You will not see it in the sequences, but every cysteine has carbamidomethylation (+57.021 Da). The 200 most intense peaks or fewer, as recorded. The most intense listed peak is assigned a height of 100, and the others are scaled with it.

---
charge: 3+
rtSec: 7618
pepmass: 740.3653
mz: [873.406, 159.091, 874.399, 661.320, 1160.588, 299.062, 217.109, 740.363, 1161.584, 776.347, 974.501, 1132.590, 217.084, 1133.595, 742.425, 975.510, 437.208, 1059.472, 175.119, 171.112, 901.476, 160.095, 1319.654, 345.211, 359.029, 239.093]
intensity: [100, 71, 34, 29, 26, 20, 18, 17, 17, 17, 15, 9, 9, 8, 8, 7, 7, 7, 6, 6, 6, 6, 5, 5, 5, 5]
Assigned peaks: W immonium at 159.091 | W immonium isotope at 160.095 | y1 at 175.119 | y7 2+ at 437.208 | y5 at 661.320 | p 3+ at 740.363 | b6 at 742.425 | y6 at 776.347 | y7 at 873.406 | b8 at 974.501 | b8 isotope at 975.510 | y8 at 1059.472 | a9 at 1132.590 | a9 isotope at 1133.595 | b9 at 1160.588 | b9 isotope at 1161.584
Best candidate: DFRPLLMTWWPDQETQR (90%)
Theoretical neutral mass: 2218.0630 Da
Protein: Glucosyltransferase-SI (gtfC, P13470)
Taxon: Streptococcus mutans
Precursor neutral mass: 2218.074 Da
Residues the ladder does not order: D1-L6, M7-T8, Q13-Q16

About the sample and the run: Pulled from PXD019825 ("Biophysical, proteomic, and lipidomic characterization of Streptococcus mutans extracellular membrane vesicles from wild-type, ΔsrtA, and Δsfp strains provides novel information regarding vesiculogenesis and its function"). The specimen is from Streptococcus mutans serotype C. The sample: material: cytoplasmic membrane; medium: Terleckyj defined medium; genotype: srtA deletion. Digestion enzyme: trypsin. Instrument used: Q Exactive HF.